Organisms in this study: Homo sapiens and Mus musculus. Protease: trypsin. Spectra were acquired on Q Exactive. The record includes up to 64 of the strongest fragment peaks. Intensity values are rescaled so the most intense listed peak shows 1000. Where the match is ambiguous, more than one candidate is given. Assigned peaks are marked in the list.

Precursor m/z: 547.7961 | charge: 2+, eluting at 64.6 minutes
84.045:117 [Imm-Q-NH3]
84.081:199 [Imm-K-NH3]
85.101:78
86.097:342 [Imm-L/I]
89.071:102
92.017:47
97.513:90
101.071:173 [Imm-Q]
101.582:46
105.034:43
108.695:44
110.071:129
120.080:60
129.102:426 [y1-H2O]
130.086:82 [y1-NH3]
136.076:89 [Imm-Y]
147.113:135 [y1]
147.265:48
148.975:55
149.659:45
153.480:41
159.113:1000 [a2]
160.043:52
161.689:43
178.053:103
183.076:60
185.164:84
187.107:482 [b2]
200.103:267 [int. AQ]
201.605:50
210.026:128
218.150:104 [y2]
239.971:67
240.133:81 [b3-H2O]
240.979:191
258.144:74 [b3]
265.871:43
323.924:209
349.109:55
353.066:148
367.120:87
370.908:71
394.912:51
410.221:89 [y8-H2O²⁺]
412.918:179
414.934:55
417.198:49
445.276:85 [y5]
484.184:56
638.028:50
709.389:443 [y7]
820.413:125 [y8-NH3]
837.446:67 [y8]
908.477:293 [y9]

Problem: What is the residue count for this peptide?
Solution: The peptide has 11 residues.

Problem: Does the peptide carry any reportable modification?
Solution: The answer is no.

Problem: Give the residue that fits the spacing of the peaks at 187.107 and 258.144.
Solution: Difference 71.037, in line with alanine (A) (residue mass 71.037).

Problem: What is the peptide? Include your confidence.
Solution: SVAQYTGGIAK
P(correct): 0.99

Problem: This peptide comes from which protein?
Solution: Mitochondrial-processing peptidase subunit alpha (PMPCA, Q10713, Homo sapiens), residues 289 to 299.

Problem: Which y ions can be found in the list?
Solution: y1, y2, y5, y7, y8 and y9.